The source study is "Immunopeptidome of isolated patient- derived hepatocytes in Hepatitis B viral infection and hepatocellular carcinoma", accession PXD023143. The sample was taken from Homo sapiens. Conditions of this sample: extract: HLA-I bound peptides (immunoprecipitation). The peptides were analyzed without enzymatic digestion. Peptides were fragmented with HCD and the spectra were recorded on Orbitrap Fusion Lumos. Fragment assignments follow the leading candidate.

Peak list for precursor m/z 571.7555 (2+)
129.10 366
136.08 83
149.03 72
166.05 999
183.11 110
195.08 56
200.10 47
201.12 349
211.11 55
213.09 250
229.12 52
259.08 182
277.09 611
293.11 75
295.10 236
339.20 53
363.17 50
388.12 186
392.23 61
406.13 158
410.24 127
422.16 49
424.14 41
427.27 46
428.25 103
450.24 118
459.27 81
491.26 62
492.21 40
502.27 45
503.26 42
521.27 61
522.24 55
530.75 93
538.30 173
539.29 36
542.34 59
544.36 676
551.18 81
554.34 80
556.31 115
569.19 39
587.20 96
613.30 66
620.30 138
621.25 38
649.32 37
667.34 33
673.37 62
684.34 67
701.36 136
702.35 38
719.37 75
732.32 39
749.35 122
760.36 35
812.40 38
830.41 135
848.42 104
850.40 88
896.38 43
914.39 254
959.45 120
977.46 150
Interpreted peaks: 166.05 (y1 +M(ox)), 295.10 (y2 +E), 424.14 (y3 +E), 587.20 (y4 +Y), 914.39 (y7 +KAQ), 229.12 (b2 +EV), 428.25 (b4 +KA), 556.31 (b5 +Q), 719.37 (b6 +Y), 848.42 (b7 +E), 977.46 (b8 +E), 277.09 (y2-H2O), 406.13 (y3-H2O), 569.19 (y4-H2O), 850.40 (y7-CH4SO), 896.38 (y7-H2O), 211.11 (b2-H2O), 339.20 (b3-H2O), 410.24 (b4-H2O), 538.30 (b5-H2O), 701.36 (b6-H2O), 702.35 (b6-NH3), 830.41 (b7-H2O), 959.45 (b8-H2O), 201.12 (a2), 200.10 (internal AQ), 293.11 (internal YE), 363.17 (internal AQY), 422.16 (internal YEE), 427.27 (internal VKAQ), 491.26 (internal KAQY), 492.21 (internal AQYE), 136.08 (imm Y)
Candidate: EVKAQYEEM(ox)
ID confidence: 0.99
Modified residues: oxidation on M9; Theoretical neutral mass: 1141.4961 Da; Precursor error: +0.3 ppm; Bonds covered: 6 of 8; Source protein: Keratin, type II cytoskeletal 7 (KRT7, P08729); Species: Homo sapiens; Observed mass: 1141.496 Da